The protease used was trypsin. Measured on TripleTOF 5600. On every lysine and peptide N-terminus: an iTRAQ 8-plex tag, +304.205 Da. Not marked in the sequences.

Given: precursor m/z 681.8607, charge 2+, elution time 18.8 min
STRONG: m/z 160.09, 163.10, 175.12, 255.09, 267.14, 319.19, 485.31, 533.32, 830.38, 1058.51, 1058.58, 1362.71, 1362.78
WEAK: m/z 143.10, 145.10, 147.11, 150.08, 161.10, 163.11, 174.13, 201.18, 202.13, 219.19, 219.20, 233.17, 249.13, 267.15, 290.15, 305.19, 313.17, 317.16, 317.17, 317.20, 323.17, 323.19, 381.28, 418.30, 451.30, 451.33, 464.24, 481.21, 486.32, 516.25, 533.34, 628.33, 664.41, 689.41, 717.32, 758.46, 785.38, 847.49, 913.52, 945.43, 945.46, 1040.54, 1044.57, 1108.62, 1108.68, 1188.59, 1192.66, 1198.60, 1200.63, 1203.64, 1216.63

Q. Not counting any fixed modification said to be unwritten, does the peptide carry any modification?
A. The answer is no.

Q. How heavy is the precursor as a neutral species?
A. 1361.707 Da, found by subtracting 1.00728 from the m/z and multiplying the difference by 2.

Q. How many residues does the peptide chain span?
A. 9 residues.

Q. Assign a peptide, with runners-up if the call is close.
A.
1) LDLSNPEDR [firm]

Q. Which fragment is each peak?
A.
y1	175.12
b2	533.32
y7	830.38
y4	516.25
b5	847.49
y8	945.43
b1	418.30
y2	290.15
y6	717.32
b8	1188.59